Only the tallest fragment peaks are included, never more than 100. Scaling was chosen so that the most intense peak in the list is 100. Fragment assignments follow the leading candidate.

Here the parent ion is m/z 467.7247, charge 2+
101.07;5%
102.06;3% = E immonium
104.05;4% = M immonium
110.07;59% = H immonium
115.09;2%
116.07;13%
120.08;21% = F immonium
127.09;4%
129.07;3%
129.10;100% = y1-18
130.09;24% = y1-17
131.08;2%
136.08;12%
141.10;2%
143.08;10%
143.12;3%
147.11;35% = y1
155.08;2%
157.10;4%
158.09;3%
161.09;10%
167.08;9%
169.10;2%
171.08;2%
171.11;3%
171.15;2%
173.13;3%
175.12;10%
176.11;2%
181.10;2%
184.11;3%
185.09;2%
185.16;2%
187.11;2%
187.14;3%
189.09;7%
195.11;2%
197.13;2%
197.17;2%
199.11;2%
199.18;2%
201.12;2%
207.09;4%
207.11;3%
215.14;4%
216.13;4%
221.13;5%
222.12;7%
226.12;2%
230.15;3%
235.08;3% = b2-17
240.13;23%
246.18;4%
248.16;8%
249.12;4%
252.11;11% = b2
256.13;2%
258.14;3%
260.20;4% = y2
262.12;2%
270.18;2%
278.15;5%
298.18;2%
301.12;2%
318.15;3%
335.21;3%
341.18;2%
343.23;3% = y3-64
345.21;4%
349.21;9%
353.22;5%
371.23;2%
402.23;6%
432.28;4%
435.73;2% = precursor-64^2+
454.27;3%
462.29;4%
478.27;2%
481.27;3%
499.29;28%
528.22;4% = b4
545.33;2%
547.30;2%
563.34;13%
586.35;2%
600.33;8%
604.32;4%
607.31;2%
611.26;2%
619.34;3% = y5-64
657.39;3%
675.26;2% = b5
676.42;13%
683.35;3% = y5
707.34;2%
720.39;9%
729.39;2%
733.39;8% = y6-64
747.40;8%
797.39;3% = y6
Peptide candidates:
#1 HNFEM[Oxidation]LK, low, 50%
#2 HNYEMLK, low, 45%
Different peptides fit this precursor.
Precursor neutral mass: 933.435 Da

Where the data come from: The biological material was derived from Prorocentrum donghaiense. Sample conditions: material: cells (field phytoplankton); setting: coastal sea, dinoflagellate bloom area; extract: tryptic peptides, high-pH reversed-phase fraction. The protease here was trypsin. Tandem mass spectra were obtained on Q Exactive HF by means of HCD fragmentation.